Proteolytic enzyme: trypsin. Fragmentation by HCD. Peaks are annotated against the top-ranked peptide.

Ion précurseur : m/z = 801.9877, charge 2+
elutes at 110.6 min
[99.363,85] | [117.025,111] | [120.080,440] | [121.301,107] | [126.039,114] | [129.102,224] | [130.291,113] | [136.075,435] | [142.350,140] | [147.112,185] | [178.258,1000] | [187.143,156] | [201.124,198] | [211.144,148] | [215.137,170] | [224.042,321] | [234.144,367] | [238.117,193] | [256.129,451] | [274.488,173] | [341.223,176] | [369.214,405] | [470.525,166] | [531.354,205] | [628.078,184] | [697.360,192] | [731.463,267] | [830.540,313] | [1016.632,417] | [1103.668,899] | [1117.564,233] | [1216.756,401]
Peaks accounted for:
147.11 y1+
234.14 y2+
531.35 y5+
731.46 y7+
830.54 y8+
1016.63 y10+
1103.67 y11+
1216.76 y12+
129.10 y1-H2O+
256.13 b3-H2O+
369.21 b4-H2O+
187.14 internal TL-CO
201.12 internal LS
215.14 internal TL
Peptide: ATTLLSSVVSLALLSK (0.99)
Calculated monoisotopic mass: 1601.9604 Da | Error: +0.3 ppm | Backbone bonds with an ion: 8 of 15 | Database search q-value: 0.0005 | Precursor neutral mass: 1601.961 Da